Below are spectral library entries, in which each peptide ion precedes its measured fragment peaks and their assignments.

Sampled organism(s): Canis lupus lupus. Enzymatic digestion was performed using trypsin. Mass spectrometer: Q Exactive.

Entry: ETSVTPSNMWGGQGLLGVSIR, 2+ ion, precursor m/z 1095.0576
160.969 4
175.118 7 y1
185.765 4
201.124 5 internal-VT
204.086 4
231.097 5 b2
242.149 5
264.098 4
270.144 4 internal-TSV-H2O
288.155 6 internal-TSV
299.135 8 internal-PSN
300.118 12 b3-H2O
318.129 6 b3
359.170 4
371.191 8
375.233 16 y3
399.186 10 b4-H2O
401.166 4
417.198 4 b4
430.173 5 internal-PSNM
448.217 5
474.300 4 y4
482.224 6
490.261 4
500.233 15 b5-H2O
518.246 7 b5
531.322 13 y5
549.251 4
642.007 8
644.409 10 y6
814.517 8 y8
836.438 18 y16++
886.955 6 y17++
929.414 6 b9-H2O
942.576 4 y9
946.467 6
967.470 4
999.596 8 y10
1037.500 4
1045.535 4
1056.613 43 y11
1108.536 5
1109.512 5
1110.536 4
1115.470 4 b10-H2O
1237.581 8
1238.576 10
1241.666 16
1242.685 62 y12
1336.659 6
1337.653 7
1352.724 4
1353.712 5
1370.734 4
1373.736 14 y13
1374.722 6
1408.690 8
1487.773 6 y14
1498.746 4
1499.775 7
1574.802 9 y15
1610.834 4
1671.861 100 y16
1772.912 23 y17
Confidence: 0.99

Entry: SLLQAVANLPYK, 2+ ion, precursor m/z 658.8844
97.346 11
97.353 9
101.071 18 Imm-Q
110.071 7
120.080 35
129.102 13 y1-H2O
130.086 9 y1-NH3
131.118 17
136.075 16 Imm-Y
147.112 25 y1
157.133 9
169.132 7
173.128 100 a2
175.119 15
197.127 6
200.103 6 internal-QA
201.123 87 b2
212.102 19
221.127 9
225.124 10
233.127 6 internal-PY-CO
242.149 37 internal-LQ
249.122 7
254.148 8
261.123 6 internal-PY
283.139 27
285.153 8 internal-VAN
296.196 6 b3-H2O
299.171 6 internal-QAV
304.160 27
310.175 9 y2
313.185 12 internal-LQA
314.207 18 b3
330.178 6
351.201 7
356.195 6 internal-AVAN
389.213 7
407.228 94 y3
476.207 10
493.278 22
495.292 7 b5-H2O
502.296 9
513.299 7 b5
520.308 15 y4
580.305 11
589.291 8
634.363 16
641.862 10
690.337 14
699.330 9
705.392 45 y6
714.373 26
785.413 18
803.418 12
804.459 50 y7
875.497 81 y8
898.496 6
900.521 6
985.533 14
986.527 24 y9-NH3
1003.554 29 y9
1115.587 8
1116.630 14 y10
1297.708 6
Confidence: 0.99

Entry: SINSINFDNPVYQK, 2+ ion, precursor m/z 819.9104
120.080 8 Imm-F
124.950 5
127.086 5
129.102 13 y1-H2O
130.086 13 y1-NH3
136.075 17 Imm-Y
147.112 20 y1
173.128 82 a2
174.086 6 internal-NS-CO
175.118 4
184.071 12 internal-NS-H2O
201.122 46 b2
202.081 26 internal-NS
228.133 7 internal-IN
246.090 4
246.180 9
257.160 7 y2-H2O
258.142 16 y2-NH3
262.117 6 internal-NF
270.144 7
275.169 14 y2
292.127 9 internal-YQ
297.154 16 b3-H2O
315.165 35 b3
317.217 5
343.160 5
357.176 4
366.176 6
384.186 47 b4-H2O
402.196 22 b4
438.233 41 y3
446.259 5
469.278 5
470.256 7
488.250 5 internal-PVYQ
497.270 10 b5-H2O
532.291 6
596.811 6
628.337 5
634.353 48 y5
670.283 5
687.306 5
748.396 27 y6
791.400 5
810.926 7
863.422 27 y7
900.513 14
978.449 4
1010.488 31 y8
1063.563 8
1107.501 14 y9-NH3
1124.532 100 y9
1192.614 6
1206.587 6
1237.620 22 y10
1307.633 6
1321.645 12
1322.668 5
1324.649 21 y11
1392.698 10
1421.667 6 y12-NH3
1438.691 20 y12
1463.772 5
1491.758 8
Confidence: 0.99

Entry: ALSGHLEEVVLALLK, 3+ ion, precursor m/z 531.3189
110.071 21 Imm-H
120.080 8
129.102 12 y1-H2O
130.086 9 y1-NH3
147.112 21 y1
157.133 100 a2
185.128 27 b2
185.163 5 internal-VL-CO
195.087 4 internal-GH
213.158 5 internal-VL
242.185 4 y2-H2O
244.164 7 a3
251.148 4 internal-HL
260.196 22 y2
264.108 6 internal-SGH-H2O
282.118 35 internal-SGH
284.196 6 internal-VLA
298.212 9 internal-LAL
367.206 6
373.279 12 y3
377.184 3
395.202 16 internal-LSGH
397.279 6 internal-VLAL
404.275 4
413.217 6
426.214 4
444.316 25 y4
466.240 4 b5
482.757 6
518.277 5 b10++
524.244 12
557.400 35 y5
579.322 5 b6
621.331 3
632.384 21 y11++
641.349 5
643.377 3
653.285 13
656.468 23 y6
660.896 5 y12++
695.408 8 y13-H2O++
704.412 44 y13++
708.364 8 b7
724.340 4
752.352 11
754.435 4
755.542 9 y7
760.953 8 y14++
766.371 4
773.492 3
809.415 3 a8
819.395 5 b8-H2O
837.407 29 b8
851.423 15
865.435 4
884.579 11 y8
908.480 3 a9
918.461 4 b9-H2O
936.474 19 b9
964.504 11
1013.620 23 y9
1035.542 21 b10
1126.703 19 y10
1148.630 7 b11
Confidence: 0.99